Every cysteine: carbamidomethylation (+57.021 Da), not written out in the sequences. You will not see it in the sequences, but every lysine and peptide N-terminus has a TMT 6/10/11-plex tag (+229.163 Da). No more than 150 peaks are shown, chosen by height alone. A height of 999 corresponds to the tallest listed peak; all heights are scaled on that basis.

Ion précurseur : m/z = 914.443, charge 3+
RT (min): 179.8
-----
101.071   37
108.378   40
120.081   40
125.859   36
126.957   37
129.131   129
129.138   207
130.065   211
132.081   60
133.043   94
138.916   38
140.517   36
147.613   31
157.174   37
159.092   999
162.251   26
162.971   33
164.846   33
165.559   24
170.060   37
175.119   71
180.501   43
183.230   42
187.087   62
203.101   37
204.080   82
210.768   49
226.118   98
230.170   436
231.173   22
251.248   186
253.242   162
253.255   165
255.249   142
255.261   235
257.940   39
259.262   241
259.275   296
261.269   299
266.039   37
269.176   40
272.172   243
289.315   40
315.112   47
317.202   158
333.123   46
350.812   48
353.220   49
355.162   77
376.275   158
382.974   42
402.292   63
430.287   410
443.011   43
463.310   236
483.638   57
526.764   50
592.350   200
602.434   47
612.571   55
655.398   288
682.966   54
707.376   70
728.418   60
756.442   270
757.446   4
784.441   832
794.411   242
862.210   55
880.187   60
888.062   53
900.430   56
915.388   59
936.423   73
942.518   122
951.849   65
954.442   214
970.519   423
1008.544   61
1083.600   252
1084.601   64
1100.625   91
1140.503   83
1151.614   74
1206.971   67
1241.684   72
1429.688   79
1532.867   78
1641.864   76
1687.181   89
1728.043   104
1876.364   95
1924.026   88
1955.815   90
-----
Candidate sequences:
- SLPQEWLWCATWCSDESK [almost certain]
PTMs: only the fixed ones | Formula: C117[13C]8H183N27[15N]2O36S2 | Calculated monoisotopic mass: 2740.3031 Da | Species: Mytilus galloprovincialis | Precursor neutral mass: 2740.307 Da | Order taken from the database: P3-Q4, W8-W12
Peak identities:
- 376.275: y1
- 463.310: y2
- 592.350: y3
- 707.376: y4
- 794.411: y5
- 954.442: y6
- 317.202: b1
- 430.287: b2
- 655.398: b4
- 784.441: b5
- 970.519: b6
- 1083.600: b7
- 936.423: y6-H2O
- 402.292: a2
- 756.442: a5
- 942.518: a6
- 226.118: int PQ
- 315.112: int CAT-H2O
- 333.123: int CAT
- 355.162: int PQE
- 101.071: imm. Q
- 133.043: imm. C(cam)
- 159.092: imm. W
- 230.170: tag ion
- 129.131: reporter
- 129.138: reporter
- 231.173: tag ion iso1
- 757.446: a5 iso1
- 1084.601: b7 iso1

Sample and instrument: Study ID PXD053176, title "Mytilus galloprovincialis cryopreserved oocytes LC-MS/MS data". The sample comes from Mytilus galloprovincialis. Sample details: material: oocytes; multiplexed conditions: seawater control, DMSO 1.5 M, ethylene glycol 1.5 M, each cryoprotectant with flash freezing or monitored slow freezing; fraction: 6. Enzymatic digestion was performed using trypsin. Measured on LTQ Orbitrap Elite.